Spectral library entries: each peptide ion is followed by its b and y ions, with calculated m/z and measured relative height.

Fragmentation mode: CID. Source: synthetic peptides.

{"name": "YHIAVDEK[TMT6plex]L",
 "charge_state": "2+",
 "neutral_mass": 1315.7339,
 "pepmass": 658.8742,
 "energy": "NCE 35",
 "moz": [301.13, 350.18, 367.22, 414.21, 416.75, 452.27, 485.25, 489.36, 508.81, 577.34, 584.32, 593.33, 618.40, 699.35, 733.43, 828.39, 832.50, 903.53, 1016.62],
 "y": [48, 6, 3, 49, 1, 1, 17, 12, 4, 15, 54, 100, 20, 11, 43, 6, 27, 66, 58],
 "assignment": ["b2", "b6++", "y4++", "b3", "y5++", "y6++", "b4", "y2", "y7++", "y8++", "b5", "b8++", "y3", "b6", "y4", "b7", "y5", "y6", "y7"]}

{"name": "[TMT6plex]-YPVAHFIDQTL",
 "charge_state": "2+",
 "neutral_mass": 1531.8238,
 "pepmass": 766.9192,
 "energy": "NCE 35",
 "moz": [361.21, 393.23, 399.23, 472.76, 476.24, 490.29, 522.28, 529.31, 570.81, 586.82, 589.32, 650.85, 660.39, 701.37, 736.39, 797.45, 873.45, 944.48, 1043.55, 1057.60, 1140.60, 1172.63],
 "y": [2, 16, 24, 34, 1, 2, 2, 20, 1, 45, 41, 100, 26, 90, 11, 29, 7, 23, 2, 21, 13, 16],
 "assignment": ["y3", "b1", "b5++", "b6++", "y4", "b2", "y9++", "b7++", "y10++", "b8++", "y5", "b9++", "b4", "b10++", "y6", "b5", "y7", "y8", "y9", "b7", "y10", "b8"]}

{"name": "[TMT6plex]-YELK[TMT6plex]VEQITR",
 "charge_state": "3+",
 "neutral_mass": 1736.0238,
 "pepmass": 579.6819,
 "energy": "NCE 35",
 "moz": [175.12, 259.16, 276.17, 389.25, 393.23, 496.81, 517.31, 522.28, 546.35, 551.84, 608.38, 610.87, 635.36, 646.35, 672.91, 674.90, 731.44, 745.42, 781.96, 1220.73],
 "y": [10, 7, 3, 2, 9, 51, 34, 33, 33, 9, 37, 100, 6, 8, 30, 82, 37, 11, 83, 1],
 "assignment": ["y1", "y4++", "y2", "y3", "b1", "b4++", "y4", "b2", "b5++", "y7++", "y8++", "b6++", "b3", "y5", "y9++", "b7++", "b8++", "y6", "b9++", "b6"]}

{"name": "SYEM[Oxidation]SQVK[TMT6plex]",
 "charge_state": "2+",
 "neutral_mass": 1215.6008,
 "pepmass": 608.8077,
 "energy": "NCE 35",
 "moz": [251.10, 345.72, 376.28, 380.15, 419.24, 475.34, 483.76, 527.18, 565.29, 603.40, 690.43, 742.27, 837.47, 841.34],
 "y": [3, 2, 100, 3, 5, 58, 25, 9, 4, 6, 15, 11, 5, 18],
 "assignment": ["b2", "y4++", "y1", "b3", "y5++", "y2", "y6++", "b4", "y7++", "y3", "y4", "b6", "y5", "b7"]}

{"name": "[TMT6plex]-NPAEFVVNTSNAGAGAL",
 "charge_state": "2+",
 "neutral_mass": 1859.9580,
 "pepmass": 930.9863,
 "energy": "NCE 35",
 "moz": [344.21, 388.22, 441.27, 459.26, 512.30, 573.30, 641.35, 660.33, 761.38, 788.41, 875.42, 887.48, 974.49, 986.55, 1073.56, 1100.59, 1201.64, 1220.63, 1288.67, 1349.67, 1402.72, 1473.75, 1517.76, 1530.78],
 "y": [11, 6, 2, 4, 9, 6, 26, 15, 19, 21, 66, 72, 30, 100, 11, 32, 30, 11, 11, 4, 11, 15, 13, 4],
 "assignment": ["b1", "y5", "b2", "y6", "b3", "y7", "b4", "y8", "y9", "b5", "y10", "b6", "y11", "b7", "y12", "b8", "b9", "y13", "b10", "y14", "b11", "b12", "y16", "b13"]}

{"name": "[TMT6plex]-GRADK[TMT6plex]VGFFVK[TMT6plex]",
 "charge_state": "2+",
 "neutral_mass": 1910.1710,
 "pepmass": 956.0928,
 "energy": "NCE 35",
 "moz": [376.28, 443.29, 475.34, 493.81, 514.33, 543.35, 571.86, 622.41, 629.36, 641.92, 645.39, 699.43, 718.92, 734.95, 768.46, 769.48, 813.00, 826.50, 925.57, 986.61, 1085.68, 1142.70, 1282.83, 1289.77, 1397.86, 1436.84, 1468.89, 1535.91],
 "y": [56, 6, 4, 2, 5, 2, 3, 14, 84, 6, 10, 4, 16, 29, 20, 1, 5, 17, 35, 2, 6, 7, 100, 7, 8, 7, 3, 19],
 "assignment": ["y1", "b2", "y2", "b5++", "b3", "b6++", "b7++", "y3", "b4", "y7++", "b8++", "y8++", "b9++", "y9++", "b10++", "y4", "y10++", "y5", "y6", "b5", "b6", "b7", "y7", "b8", "y8", "b9", "y9", "b10"]}

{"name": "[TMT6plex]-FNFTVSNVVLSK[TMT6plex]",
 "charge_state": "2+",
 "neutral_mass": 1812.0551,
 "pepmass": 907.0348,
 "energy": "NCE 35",
 "moz": [376.28, 377.24, 444.79, 463.31, 488.31, 491.28, 537.84, 576.39, 588.36, 638.35, 675.46, 718.92, 739.40, 774.53, 838.47, 888.57, 925.50, 975.60, 1039.54, 1074.67, 1138.61, 1175.72, 1237.68, 1322.79, 1350.76, 1436.83, 1437.79],
 "y": [7, 5, 2, 9, 2, 12, 2, 14, 4, 14, 13, 12, 17, 43, 21, 100, 3, 19, 11, 10, 6, 11, 10, 8, 6, 7, 5],
 "assignment": ["y1", "b1", "y6++", "y2", "y7++", "b2", "y8++", "y3", "y9++", "b3", "y4", "y11++", "b4", "y5", "b5", "y6", "b6", "y7", "b7", "y8", "b8", "y9", "b9", "y10", "b10", "y11", "b11"]}